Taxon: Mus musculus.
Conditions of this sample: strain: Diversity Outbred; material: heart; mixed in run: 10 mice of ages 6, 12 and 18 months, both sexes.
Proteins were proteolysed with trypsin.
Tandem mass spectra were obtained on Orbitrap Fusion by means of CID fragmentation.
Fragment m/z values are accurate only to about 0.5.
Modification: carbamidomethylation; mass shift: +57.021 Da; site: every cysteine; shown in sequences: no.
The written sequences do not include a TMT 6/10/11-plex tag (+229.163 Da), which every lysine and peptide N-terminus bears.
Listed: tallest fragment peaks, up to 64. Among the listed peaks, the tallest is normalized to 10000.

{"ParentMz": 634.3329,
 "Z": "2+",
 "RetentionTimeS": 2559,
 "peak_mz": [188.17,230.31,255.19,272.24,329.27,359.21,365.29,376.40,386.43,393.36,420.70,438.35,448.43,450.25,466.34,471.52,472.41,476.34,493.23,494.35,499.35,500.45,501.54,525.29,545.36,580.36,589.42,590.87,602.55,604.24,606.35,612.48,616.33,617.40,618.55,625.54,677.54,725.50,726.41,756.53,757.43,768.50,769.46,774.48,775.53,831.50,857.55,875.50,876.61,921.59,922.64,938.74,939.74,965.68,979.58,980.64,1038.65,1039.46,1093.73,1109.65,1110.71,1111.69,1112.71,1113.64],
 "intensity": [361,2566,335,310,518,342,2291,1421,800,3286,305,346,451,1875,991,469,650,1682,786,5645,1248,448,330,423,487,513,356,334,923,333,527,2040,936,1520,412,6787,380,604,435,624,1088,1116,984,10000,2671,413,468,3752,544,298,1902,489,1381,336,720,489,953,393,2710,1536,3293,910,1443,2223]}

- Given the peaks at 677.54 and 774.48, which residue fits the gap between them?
  Gap 96.94: proline (P), residue mass 97.05.

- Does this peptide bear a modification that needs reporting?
  Negative.

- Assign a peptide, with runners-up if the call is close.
  YTPPSFGNR
Conf.: high, 99%

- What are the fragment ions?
  y5 at 580.36, y6 +P at 677.54, y7 +P at 774.48, y8 +T at 875.50, y8^2 at 438.35, b1 +Y at 393.36, b2 +T at 494.35, b5 +PPS at 775.53, b6 +F at 922.64, b7 +G at 979.58, b8 +N at 1093.73, y2-NH3 at 272.24, y3-NH3 at 329.27, y7-H2O at 756.53, y8-H2O at 857.55, a1 at 365.29, a2 at 466.34, b2-H2O or y4-NH3 at 476.34, y7-NH3 or b5-H2O at 757.43, prec-H2O^2 at 625.54, y8 M+1 at 876.61, b7 M+1 at 980.64

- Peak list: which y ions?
  y5, y6, y7 and y8.

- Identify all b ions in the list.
  b1, b2, b5, b6, b7 and b8.

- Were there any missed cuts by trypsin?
  Zero.

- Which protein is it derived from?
  Trans-2,3-enoyl-CoA reductase-like (Tecrl, Q8BFZ1), residues 238 to 246.